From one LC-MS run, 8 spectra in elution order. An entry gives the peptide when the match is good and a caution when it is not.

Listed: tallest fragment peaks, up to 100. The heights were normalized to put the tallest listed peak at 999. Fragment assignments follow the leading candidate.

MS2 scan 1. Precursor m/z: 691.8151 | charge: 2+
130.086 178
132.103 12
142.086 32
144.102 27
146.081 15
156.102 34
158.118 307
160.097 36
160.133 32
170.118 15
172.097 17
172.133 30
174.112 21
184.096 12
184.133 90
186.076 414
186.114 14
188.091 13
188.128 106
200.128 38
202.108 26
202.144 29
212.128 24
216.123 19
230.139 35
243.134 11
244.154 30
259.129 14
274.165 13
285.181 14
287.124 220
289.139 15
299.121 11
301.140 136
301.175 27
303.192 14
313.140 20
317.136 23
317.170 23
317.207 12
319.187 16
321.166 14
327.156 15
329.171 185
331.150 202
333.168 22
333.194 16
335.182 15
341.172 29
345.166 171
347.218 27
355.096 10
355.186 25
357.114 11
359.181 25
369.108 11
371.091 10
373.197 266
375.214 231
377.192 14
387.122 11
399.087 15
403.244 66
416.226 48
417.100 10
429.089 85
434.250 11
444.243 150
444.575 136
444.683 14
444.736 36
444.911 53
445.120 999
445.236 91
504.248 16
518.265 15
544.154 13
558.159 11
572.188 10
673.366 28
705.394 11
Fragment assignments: none made
Proposed sequence: not identified

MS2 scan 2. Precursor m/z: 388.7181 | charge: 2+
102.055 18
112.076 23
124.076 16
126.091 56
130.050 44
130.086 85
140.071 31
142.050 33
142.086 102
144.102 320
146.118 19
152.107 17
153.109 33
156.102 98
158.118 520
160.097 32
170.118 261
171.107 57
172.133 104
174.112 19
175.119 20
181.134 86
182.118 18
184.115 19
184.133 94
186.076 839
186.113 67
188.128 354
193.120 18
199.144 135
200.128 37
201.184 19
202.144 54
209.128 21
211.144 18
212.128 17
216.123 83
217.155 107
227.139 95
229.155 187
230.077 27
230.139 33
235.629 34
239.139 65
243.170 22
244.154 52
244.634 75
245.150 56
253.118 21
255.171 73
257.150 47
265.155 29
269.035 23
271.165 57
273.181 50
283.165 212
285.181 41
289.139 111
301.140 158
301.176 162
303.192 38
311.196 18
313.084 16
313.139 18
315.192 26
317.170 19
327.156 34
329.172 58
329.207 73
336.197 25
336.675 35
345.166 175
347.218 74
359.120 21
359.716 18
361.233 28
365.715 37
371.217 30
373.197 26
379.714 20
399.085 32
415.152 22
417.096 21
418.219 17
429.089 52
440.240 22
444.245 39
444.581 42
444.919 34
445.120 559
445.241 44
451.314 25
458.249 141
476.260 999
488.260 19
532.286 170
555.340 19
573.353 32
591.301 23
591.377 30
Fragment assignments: none made
Proposed sequence: unidentified

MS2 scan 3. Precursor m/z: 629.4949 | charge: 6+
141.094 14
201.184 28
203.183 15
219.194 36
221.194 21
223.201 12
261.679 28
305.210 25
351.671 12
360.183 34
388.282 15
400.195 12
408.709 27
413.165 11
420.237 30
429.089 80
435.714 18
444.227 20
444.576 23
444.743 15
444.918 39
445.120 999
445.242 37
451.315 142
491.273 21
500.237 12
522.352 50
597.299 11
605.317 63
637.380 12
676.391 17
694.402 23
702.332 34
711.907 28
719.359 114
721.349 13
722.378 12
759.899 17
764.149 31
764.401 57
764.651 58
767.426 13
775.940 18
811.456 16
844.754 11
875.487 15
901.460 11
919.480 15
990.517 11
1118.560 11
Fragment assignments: none made
Proposed sequence: unidentified

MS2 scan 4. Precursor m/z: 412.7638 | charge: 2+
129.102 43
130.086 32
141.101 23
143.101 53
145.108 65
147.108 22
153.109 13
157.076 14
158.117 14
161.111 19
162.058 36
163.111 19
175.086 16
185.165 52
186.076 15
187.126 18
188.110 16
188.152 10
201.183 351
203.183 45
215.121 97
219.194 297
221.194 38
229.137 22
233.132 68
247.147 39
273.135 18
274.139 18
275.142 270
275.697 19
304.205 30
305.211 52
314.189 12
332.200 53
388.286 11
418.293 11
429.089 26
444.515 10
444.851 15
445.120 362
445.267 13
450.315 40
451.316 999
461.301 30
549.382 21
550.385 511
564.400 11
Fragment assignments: none made
Proposed sequence: unassigned

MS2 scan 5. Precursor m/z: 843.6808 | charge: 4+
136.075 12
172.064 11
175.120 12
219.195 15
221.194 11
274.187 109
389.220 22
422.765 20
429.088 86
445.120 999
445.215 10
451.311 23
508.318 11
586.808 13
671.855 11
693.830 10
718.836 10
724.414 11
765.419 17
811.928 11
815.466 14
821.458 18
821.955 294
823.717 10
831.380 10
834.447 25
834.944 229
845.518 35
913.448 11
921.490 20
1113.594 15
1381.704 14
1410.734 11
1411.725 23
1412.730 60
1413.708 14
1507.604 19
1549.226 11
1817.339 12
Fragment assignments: none made
Proposed sequence: unidentified

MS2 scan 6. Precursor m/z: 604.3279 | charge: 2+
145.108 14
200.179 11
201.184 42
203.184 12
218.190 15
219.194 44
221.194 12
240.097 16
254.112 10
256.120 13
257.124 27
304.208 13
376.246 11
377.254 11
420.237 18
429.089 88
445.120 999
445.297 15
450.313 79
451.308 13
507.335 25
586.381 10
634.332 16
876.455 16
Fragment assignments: none made
Proposed sequence: unidentified

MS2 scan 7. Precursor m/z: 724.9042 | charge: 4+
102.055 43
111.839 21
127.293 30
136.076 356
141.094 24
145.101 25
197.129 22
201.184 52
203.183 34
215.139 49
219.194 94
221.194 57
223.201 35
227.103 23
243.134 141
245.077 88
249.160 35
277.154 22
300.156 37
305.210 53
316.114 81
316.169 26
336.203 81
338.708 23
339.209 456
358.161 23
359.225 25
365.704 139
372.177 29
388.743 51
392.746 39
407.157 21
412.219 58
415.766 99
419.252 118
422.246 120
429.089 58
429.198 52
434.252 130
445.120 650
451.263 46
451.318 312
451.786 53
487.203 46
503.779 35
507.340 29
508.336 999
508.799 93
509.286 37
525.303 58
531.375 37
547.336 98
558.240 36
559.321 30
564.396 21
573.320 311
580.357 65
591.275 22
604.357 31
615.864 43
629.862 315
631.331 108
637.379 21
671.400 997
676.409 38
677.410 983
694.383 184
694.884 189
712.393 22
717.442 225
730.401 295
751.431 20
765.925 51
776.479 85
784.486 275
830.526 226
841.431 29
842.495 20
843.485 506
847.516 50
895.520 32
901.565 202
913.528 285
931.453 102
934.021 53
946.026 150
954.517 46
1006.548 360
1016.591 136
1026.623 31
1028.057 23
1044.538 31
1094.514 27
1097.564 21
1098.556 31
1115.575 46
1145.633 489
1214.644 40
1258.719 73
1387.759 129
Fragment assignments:
102.055	imm E
136.076	imm Y
300.156	int. DLA
305.210	cleaved tag
339.209	y3^2+
388.743	y4^2+
407.157	int. GSFD
412.219	int. PSLN
419.252	b1
451.318	y1
525.303	int. PSLNI
580.357	y2
631.331	b3
677.410	y3
712.393	b4-18
730.401	b4
776.479	y4
843.485	b5
847.516	y5
946.026	y15^2+
1006.548	b6
Proposed sequence: [iTRAQ8plex]-NPDVLYPSLNIGSFDLAVPEK[iTRAQ8plex]
Posterior probability: 0.98
Modifications: an iTRAQ 8-plex tag on the N-terminus and an iTRAQ 8-plex tag on K21; Bonds covered: 10 of 20; Residues the ladder does not order: P2-D3, P7-L16

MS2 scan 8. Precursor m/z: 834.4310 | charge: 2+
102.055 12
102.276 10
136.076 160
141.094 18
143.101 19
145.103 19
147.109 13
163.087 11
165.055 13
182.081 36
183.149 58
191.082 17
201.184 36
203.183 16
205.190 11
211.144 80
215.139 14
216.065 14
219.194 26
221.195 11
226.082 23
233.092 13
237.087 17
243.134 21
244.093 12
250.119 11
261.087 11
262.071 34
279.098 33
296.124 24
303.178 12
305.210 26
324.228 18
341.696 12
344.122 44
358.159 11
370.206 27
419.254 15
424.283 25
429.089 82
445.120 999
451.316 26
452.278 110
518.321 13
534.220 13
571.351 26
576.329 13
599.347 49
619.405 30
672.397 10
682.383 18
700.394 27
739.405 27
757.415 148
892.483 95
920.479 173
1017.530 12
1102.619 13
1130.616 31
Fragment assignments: none made
Proposed sequence: unassigned

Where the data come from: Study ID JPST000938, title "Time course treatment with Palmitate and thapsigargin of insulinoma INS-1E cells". Origin (species): Rattus rattus. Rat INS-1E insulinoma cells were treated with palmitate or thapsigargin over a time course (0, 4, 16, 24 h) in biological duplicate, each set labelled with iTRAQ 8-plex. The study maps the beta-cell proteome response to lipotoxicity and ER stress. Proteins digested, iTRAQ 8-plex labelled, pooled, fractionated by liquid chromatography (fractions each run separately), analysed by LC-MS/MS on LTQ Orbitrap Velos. Proteolysis was carried out with trypsin. Mass spectrometer LTQ Orbitrap Velos, fragmentation HCD.